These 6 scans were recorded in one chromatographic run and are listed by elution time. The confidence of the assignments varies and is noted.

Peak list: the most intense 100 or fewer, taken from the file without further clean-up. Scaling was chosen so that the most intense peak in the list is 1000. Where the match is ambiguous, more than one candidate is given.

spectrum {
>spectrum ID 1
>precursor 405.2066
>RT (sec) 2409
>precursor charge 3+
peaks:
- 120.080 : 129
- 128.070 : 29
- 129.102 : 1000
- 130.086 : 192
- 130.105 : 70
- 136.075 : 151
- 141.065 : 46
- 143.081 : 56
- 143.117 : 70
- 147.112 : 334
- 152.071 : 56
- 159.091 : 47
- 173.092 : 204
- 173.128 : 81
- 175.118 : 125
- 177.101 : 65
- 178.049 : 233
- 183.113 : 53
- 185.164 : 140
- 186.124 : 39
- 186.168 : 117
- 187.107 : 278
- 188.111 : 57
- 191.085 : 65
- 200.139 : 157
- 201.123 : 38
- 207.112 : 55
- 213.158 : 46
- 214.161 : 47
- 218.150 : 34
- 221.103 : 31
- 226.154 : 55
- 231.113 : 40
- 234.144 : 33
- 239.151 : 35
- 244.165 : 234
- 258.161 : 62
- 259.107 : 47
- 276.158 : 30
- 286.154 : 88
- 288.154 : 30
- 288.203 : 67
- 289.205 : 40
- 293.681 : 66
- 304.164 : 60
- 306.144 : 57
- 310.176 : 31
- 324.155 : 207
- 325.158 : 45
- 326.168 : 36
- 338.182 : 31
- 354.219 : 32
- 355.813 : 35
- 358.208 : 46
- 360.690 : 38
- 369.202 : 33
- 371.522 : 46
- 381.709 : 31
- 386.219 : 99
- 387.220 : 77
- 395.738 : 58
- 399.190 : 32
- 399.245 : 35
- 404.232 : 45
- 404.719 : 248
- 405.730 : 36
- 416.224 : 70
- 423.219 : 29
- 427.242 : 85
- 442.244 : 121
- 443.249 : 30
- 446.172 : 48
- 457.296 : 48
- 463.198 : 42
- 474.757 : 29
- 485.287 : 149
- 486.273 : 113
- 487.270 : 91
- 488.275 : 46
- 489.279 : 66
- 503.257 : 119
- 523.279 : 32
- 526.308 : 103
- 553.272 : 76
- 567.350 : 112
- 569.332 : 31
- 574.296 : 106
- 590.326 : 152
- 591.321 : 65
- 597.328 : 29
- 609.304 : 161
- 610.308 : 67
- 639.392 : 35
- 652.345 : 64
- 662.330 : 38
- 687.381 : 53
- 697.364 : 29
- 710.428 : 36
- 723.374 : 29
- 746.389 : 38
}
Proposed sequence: no reliable match

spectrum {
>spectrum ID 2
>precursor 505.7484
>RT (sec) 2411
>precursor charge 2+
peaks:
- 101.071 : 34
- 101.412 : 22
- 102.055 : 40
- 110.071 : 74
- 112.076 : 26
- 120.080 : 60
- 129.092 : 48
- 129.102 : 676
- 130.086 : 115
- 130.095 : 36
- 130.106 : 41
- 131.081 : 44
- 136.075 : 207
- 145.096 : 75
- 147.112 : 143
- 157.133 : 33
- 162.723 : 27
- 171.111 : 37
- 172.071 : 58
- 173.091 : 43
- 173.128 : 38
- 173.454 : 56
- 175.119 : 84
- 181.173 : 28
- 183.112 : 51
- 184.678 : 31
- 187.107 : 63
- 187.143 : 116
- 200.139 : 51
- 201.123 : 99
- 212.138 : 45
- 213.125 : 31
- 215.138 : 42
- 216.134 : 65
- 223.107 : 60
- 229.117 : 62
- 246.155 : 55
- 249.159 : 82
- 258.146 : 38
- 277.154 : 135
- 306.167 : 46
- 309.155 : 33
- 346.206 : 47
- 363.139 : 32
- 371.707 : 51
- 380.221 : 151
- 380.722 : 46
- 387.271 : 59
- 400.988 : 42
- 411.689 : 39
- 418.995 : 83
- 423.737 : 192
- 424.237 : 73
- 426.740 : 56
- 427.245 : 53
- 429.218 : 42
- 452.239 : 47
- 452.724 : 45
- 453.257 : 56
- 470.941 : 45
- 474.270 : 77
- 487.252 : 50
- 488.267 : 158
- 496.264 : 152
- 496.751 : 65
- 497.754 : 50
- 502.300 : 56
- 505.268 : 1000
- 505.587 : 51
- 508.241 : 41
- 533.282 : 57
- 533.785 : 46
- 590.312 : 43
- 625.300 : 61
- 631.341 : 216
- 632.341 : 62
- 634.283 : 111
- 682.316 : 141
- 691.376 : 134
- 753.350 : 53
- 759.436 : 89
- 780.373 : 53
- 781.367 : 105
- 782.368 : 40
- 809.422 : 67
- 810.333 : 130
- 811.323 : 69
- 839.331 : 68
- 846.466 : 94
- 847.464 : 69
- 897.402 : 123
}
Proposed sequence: IGSAGAYSER 0.85
Cleavages seen: 6 of 9
Assigned peaks: 102.055 -> imm E, 136.075 -> imm Y, 171.111 -> b(2), 175.119 -> y(1), 258.146 -> b(3), 411.689 -> y(8)-18^2, 496.751 -> precursor-18^2, 625.300 -> y(5), 682.316 -> y(6), 753.350 -> y(7), 897.402 -> y(9)

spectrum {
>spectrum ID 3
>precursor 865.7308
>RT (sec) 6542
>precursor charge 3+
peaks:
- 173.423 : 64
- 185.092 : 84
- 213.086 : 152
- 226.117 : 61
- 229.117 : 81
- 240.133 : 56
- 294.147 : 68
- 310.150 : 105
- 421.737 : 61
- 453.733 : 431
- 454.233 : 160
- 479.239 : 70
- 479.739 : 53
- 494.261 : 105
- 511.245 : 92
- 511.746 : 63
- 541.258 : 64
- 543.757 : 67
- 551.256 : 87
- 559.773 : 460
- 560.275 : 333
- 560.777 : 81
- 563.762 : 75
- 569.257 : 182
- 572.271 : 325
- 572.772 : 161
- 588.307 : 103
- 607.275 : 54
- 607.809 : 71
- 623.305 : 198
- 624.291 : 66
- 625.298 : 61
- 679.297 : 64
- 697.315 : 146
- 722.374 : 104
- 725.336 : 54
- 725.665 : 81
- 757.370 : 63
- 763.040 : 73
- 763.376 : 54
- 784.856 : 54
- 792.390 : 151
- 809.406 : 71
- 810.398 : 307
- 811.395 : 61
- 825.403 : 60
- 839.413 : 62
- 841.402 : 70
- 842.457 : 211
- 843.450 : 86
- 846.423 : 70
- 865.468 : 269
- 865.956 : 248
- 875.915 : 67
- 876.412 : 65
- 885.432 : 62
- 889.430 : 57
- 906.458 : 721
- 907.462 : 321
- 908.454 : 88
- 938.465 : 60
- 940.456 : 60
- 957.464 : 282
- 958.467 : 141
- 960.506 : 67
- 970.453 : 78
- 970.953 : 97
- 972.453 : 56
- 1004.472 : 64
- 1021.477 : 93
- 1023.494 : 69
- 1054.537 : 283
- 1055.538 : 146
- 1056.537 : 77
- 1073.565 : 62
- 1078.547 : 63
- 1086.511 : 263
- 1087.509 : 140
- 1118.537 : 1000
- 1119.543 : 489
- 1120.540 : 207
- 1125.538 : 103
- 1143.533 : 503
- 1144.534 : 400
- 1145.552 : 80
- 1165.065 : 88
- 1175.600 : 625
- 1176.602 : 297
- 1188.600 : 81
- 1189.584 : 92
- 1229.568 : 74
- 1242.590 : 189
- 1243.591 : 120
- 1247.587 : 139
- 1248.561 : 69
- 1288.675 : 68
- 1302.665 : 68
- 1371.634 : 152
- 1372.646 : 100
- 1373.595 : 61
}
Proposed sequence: unassigned

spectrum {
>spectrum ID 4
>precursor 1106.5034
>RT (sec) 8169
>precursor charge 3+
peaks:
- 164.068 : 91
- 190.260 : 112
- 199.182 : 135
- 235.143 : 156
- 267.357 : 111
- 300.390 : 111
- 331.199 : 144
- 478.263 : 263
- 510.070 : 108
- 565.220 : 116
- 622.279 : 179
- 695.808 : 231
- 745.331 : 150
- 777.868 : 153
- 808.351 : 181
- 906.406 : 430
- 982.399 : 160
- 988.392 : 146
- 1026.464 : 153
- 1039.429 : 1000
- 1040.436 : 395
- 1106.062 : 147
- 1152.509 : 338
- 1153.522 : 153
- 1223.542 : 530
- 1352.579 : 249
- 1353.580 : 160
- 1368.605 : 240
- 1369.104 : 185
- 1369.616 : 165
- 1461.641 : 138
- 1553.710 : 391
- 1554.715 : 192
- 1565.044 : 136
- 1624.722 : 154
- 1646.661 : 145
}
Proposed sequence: unidentified

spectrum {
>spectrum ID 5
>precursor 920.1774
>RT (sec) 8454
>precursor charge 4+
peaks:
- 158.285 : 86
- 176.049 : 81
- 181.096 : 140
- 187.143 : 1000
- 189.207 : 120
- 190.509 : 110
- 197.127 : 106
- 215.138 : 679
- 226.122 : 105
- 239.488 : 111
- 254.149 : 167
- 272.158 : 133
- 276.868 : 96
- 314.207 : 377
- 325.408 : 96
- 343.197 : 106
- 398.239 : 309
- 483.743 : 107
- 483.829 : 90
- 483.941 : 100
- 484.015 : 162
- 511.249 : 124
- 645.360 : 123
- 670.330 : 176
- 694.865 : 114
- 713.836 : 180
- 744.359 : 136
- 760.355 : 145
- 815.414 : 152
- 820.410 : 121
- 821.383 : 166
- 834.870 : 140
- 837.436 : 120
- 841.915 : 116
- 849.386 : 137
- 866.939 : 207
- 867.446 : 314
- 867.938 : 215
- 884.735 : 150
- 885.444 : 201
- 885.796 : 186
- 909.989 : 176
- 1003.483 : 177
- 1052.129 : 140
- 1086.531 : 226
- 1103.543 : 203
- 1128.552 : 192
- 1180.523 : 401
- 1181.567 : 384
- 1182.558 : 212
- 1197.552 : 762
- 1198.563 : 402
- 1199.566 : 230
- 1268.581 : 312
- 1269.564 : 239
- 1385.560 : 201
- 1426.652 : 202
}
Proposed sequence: not identified

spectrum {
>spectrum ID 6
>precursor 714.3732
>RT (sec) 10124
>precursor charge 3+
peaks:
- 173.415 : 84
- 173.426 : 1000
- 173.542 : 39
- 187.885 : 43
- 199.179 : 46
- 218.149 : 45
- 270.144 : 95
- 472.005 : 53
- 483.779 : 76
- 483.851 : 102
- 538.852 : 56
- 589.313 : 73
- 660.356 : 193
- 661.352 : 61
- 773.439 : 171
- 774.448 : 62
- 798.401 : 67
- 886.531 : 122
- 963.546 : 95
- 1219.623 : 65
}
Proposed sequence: STVLC[+58.0055]ATSSYALLLAEEIAK 0.90
Assigned peaks: 218.149 -> y(2), 270.144 -> b(3)-18, 589.313 -> y(5), 660.356 -> y(6), 773.439 -> y(7), 774.448 -> y(7) M+1, 886.531 -> y(8)

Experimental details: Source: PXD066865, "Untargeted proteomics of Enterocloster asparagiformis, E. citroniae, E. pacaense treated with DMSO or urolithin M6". Study of urolithin metabolism by gut Enterocloster species. Cultures of E. asparagiformis, E. citroniae and E. pacaense were treated with urolithin M6 or DMSO vehicle, and untargeted proteomics was used to find proteins induced by the urolithin, leading to a 10-hydroxy urolithin dehydroxylase operon (uxd). The sample: material: cell lysate; treatment: vehicle (DMSO); time: 4 h. The sample was digested using trypsin. The spectra were recorded on Orbitrap Fusion.